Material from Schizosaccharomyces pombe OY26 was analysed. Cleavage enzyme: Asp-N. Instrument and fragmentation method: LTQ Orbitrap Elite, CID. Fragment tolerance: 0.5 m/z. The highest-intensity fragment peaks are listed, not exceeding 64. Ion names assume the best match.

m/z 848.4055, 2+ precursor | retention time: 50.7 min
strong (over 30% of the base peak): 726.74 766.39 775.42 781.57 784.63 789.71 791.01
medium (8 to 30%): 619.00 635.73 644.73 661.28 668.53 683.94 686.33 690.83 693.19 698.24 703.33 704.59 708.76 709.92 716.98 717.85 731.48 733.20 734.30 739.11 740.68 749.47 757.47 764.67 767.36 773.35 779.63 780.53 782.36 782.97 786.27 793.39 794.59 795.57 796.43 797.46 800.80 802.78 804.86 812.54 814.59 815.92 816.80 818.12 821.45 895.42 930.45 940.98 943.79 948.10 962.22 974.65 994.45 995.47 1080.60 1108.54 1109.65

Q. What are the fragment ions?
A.
mz,ion
726.74,y14(2+)
766.39,y7
767.36,y7+i
775.42,b15(2+)
791.01,y15(2+)
895.42,y8
930.45,b9
994.45,y9
995.47,y9+i
1108.54,y10
1109.65,y10+i

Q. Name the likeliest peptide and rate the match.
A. DEAGSKNVESMMAKAK (near certain)

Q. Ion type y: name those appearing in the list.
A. y7, y8, y9, y10, y14 and y15.